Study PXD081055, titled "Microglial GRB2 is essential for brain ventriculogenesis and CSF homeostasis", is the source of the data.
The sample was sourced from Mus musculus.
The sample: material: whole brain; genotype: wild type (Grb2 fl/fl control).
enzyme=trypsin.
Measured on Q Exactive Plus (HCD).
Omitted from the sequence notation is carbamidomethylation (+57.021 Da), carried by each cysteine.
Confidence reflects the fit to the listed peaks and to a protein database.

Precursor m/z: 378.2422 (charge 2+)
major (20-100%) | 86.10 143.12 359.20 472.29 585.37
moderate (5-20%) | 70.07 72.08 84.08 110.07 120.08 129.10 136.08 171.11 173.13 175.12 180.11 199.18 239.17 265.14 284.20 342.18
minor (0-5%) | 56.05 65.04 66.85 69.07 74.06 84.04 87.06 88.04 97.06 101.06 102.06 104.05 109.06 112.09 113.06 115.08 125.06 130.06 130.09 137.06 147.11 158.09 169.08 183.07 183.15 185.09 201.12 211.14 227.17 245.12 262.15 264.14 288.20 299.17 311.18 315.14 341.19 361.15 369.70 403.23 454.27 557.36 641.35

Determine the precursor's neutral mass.
754.470 Da, calculated as (m/z − 1.00728) × 2.

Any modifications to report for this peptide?
No reportable modification.

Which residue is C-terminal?
Residue: arginine (R).

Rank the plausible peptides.
GLLLPSR
Chance of being right: 0.95
Other candidates: nothing close

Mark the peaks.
[(70.07, "Imm-P"), (86.10, "Imm-L/I"), (112.09, "Imm-R-NH3"), (143.12, "a2+"), (158.09, "y1-NH3+"), (171.11, "b2+"), (175.12, "y1+"), (183.15, "int. LP-CO"), (185.09, "int. PS"), (199.18, "int. LL-CO"), (211.14, "int. LP"), (227.17, "int. LL"), (245.12, "y2-NH3+"), (262.15, "y2+"), (284.20, "b3+"), (341.19, "y3-H2O+"), (342.18, "y3-NH3+"), (359.20, "y3+"), (454.27, "y4-H2O+"), (472.29, "y4+"), (585.37, "y5+")]

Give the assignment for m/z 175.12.
The peak at m/z 175.12 is the ion y1+, which here means the last residue (R), charge 1+.

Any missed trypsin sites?
There are none.